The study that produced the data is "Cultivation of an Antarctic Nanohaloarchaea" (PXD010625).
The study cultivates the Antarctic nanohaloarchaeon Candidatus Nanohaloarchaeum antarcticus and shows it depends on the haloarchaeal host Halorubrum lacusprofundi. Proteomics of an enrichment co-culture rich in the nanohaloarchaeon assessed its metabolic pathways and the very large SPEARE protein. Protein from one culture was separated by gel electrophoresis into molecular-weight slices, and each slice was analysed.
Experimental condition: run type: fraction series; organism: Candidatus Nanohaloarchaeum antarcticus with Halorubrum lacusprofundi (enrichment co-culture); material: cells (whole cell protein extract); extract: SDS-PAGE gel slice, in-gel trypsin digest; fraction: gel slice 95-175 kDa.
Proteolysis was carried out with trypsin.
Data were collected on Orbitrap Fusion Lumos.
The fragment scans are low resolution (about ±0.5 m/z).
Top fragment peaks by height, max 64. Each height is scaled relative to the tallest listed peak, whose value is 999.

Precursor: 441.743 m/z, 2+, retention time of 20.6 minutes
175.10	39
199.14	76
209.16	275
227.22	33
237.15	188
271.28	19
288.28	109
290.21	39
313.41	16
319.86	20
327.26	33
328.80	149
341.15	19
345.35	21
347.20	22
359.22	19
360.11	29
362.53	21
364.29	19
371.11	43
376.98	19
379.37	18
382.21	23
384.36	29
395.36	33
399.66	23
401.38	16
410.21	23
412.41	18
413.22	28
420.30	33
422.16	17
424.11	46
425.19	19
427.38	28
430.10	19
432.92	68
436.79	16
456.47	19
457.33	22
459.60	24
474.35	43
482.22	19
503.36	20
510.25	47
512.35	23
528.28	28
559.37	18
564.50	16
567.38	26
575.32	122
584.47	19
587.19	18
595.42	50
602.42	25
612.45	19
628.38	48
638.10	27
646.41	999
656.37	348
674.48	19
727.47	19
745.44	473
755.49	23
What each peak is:
- 175.10: y1
- 288.28: y2
- 474.35: y4
- 575.32: y5
- 646.41: y6
- 745.44: y7
- 237.15: b2
- 595.42: b6
- 457.33: y4-NH3
- 628.38: y6-H2O
- 290.21: b3-H2O
- 209.16: a2
Interpretation: HVATGELR
Match confidence: very high
Other contenders: -
Modifications: none
Formula: C37H63N13O12
Order taken from the database: G5-E6